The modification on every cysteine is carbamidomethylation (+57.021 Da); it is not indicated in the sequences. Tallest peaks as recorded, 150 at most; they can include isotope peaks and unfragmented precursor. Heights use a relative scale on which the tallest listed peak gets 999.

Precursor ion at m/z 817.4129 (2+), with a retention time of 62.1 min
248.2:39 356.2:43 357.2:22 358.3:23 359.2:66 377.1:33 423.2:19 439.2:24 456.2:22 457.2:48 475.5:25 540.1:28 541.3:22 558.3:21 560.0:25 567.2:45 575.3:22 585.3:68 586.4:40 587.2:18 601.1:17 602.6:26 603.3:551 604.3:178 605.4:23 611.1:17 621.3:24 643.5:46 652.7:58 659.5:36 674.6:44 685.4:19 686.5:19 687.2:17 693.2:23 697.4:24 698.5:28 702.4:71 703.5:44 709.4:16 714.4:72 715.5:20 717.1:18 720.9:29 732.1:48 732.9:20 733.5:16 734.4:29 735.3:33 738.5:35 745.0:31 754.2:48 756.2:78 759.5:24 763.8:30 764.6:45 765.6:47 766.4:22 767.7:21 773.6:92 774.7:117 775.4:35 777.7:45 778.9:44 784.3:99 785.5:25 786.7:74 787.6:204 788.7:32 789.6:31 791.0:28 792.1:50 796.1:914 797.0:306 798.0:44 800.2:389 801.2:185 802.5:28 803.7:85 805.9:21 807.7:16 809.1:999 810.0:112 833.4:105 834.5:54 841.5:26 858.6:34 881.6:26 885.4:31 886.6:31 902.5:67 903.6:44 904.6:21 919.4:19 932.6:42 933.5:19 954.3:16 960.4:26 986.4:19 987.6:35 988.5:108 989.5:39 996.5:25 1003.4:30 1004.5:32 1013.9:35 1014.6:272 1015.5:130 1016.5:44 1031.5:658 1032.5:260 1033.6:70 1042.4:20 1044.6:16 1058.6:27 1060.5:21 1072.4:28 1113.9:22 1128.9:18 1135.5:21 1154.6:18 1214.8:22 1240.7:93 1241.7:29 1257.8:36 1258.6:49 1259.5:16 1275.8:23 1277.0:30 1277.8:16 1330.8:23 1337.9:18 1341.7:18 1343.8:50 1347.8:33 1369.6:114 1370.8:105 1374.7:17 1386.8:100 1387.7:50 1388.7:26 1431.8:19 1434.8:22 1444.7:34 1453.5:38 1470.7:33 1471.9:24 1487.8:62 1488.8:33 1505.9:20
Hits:
* (carb)-RFVQQVTEPEETK (prob. 60%)
Explained peaks:
- y2, 248.2
- y3-H2O, 359.2
- y3, 377.1
- y5-H2O, 585.3
- y5, 603.3
- y5 isotope, 604.3
- b5, 702.4
- b6-NH3, 784.3
- y7, 833.4
- y7 isotope, 834.5
- b7, 902.5
- b7 isotope, 903.6
- b8-NH3, 1014.6
- b8-NH3 isotope, 1015.5
- b8, 1031.5
- b8 isotope, 1032.5
- y9, 1060.5
- b10-NH3, 1240.7
- b10-NH3 isotope, 1241.7
- b11-NH3, 1369.6
- b11-NH3 isotope, 1370.8
- b11, 1386.8
- b11 isotope, 1387.7
- y12, 1434.8
- b12-NH3, 1470.7
- b12-NH3 isotope, 1471.9
- b12, 1487.8
- b12 isotope, 1488.8

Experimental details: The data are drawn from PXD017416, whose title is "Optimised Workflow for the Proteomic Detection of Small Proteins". The sample was sourced from Bacillus subtilis subsp. subtilis str. 168. The sample: strain: 168 trp+; material: cells; extract: Lys-C digest; method: LTQ Orbitrap Elite, CID. Dissociation method: CID. The fragment scans are low resolution (about ±0.5 m/z).